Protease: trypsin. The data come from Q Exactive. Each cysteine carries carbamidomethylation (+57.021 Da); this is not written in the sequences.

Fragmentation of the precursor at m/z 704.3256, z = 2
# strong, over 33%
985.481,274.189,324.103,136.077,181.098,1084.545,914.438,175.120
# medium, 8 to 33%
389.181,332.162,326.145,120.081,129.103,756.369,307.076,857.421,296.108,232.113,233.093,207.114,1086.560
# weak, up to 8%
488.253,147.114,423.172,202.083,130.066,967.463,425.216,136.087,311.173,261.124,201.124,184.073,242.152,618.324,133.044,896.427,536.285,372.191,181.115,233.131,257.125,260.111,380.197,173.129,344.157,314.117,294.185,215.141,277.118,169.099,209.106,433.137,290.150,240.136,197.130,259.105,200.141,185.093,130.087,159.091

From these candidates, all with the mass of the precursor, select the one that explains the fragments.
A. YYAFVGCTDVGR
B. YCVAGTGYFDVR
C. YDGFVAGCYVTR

YCVAGTGYFDVR, option B.

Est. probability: 0.99
Explained peaks: {"Imm-F": 120.081, "Imm-C(cam)": 133.044, "Imm-Y": 136.077, "y1+": 175.120, "y2+": 274.189, "a2+": 296.108, "b2+": 324.103, "y3-NH3+": 372.191, "b3+": 423.172, "y4+": 536.285, "y6+": 756.369, "y7+": 857.421, "y8-H2O+": 896.427, "y8+": 914.438, "y9-H2O+": 967.463, "y9+": 985.481, "y10+": 1084.545}